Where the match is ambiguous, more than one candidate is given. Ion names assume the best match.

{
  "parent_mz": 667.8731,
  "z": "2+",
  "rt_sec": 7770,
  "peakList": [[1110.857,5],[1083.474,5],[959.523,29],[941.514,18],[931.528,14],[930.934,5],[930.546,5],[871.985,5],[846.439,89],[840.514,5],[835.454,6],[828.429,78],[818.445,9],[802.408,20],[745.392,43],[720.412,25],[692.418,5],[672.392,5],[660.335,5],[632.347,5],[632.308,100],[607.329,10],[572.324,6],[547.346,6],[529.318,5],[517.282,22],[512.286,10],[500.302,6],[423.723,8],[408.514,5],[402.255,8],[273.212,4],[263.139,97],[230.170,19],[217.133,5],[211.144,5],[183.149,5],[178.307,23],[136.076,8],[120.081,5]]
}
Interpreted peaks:
- 263.139: y2 +PF
- 402.255: b2 +[TMT6plex]-AT
- 517.282: b3 +D
- 632.308: b4 +D
- 745.392: b5 +I
- 846.439: b6 +T
- 959.523: b7 +L
- 828.429: b6-18
- 941.514: b7-18
- 273.212: a1
- 818.445: a6
- 931.528: a7
- 183.149: int LP-28
- 211.144: int LP
- 120.081: F immonium
- 230.170: intact tag
Peptide matches:
* [TMT6plex]-ATDDITLLPF | 0.99
Calculated mass: 1333.7332 Da
Intensity explained: 74%
Cleavages seen: 7 of 9
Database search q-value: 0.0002
Species: Mus musculus

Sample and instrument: The sample derives from Mus musculus. Recorded for this sample: material: jejunal tissue. Digestion was done with trypsin. Measured on Orbitrap Fusion Lumos (HCD).